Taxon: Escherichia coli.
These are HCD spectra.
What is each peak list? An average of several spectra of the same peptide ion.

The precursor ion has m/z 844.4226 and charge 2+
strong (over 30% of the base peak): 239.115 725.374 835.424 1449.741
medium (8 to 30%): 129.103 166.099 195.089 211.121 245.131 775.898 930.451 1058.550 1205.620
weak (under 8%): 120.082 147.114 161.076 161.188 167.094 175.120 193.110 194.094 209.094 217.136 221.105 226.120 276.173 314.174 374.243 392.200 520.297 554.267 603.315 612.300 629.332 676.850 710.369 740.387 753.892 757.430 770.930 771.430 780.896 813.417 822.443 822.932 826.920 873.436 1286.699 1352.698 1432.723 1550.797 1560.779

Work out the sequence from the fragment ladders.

Neutral precursor mass: 1686.831 Da, from m/z 844.4226 at charge 2+.

We read the y series from the C-terminus, starting from water plus a proton (19.018):
y? 554.267: +535.249 = a gap, left open
y? 710.369: +156.102 = R
y? 873.436: +163.067 = Y
y? 930.451: +57.015 = G
y? 1058.550: +128.099 = K
y? 1205.620: +147.070 = F
y? 1352.698: +147.078 = F
y? 1449.741: +97.043 = P
y? 1550.797: +101.056 = T
Taking the last y ion from MH+ leaves 137.04 = H

Result: HTPFFKGYR{535.249}, incomplete where a mass is shown.

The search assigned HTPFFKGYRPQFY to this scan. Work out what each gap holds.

- PQFY: calculated 535.243, observed 535.249
Peptide mass: 1686.831 Da (calculated).

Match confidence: very strong
Assignments:
ion	m/z
y4	554.267
y5	710.369
y6	873.436
y7	930.451
y8	1058.550
y9	1205.620
y9++	603.315
y10	1352.698
y10++	676.850
y11	1449.741
y11++	725.374
y12	1550.797
y12++	775.898
b2	239.115
b12++	753.892
y11-NH3	1432.723
b2-H2O	221.105
b5-H2O	612.300
b6-H2O	740.387
a2	211.121
prec-H2O++	835.424
internal-PF-CO	217.136
internal-PQ	226.120
internal-PF	245.131
internal-FK	276.173
internal-PFF	392.200
internal-PFFK	520.297
immonium F	120.082